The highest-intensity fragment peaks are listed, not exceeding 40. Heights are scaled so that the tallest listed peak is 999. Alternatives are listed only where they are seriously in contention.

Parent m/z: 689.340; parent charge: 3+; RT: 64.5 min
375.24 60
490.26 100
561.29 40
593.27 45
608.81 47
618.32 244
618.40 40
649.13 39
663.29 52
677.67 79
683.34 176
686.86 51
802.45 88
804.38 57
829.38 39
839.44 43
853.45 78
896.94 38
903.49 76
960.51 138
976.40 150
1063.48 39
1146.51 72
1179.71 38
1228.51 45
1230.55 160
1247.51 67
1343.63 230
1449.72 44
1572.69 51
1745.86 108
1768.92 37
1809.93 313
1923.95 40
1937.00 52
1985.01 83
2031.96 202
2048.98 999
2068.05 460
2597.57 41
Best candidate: QQGFDRNM[Oxidation]LGTLAGAN[Deamidated]SLR
Confidence in the match: 0.90
Mods: oxidation on M8 and deamidation on N16
Chemical formula: C85H140N28O30S
Calculated mass: 2065.0011 Da
Explained intensity: 25%
Backbone bonds with an ion: 7 of 18
Protein: Plakophilin-1 (PKP1, Q13835)
Observed mass: 2064.998 Da
Ions assigned: y3 +SLR = 375.24, y4 +N[Deamidated] = 490.26, y5 +A = 561.29, y6 +G = 618.32, y8 +LA = 802.45, y9 +T = 903.49, y10 +G = 960.51, y17-NH3(2+) = 896.94, b8-NH3 = 976.40, b10-NH3 = 1146.51, precursor-H2O(3+) = 683.34

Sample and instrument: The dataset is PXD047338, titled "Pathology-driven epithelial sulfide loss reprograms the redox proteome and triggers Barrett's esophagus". Source organism: Homo sapiens. The study examines protein persulfidation and total proteome changes in esophageal epithelium across healthy squamous, reflux-exposed (GERD) and metaplastic (Barrett's esophagus) tissue from patients. Experimental models altering hydrogen sulfide levels are also used. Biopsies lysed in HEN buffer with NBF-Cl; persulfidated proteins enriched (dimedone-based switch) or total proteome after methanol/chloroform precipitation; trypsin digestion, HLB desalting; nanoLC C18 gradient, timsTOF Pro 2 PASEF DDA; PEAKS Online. Recorded for this sample: material: esophageal biopsy. The protease used was trypsin. Which instrument? timsTOF Pro 2.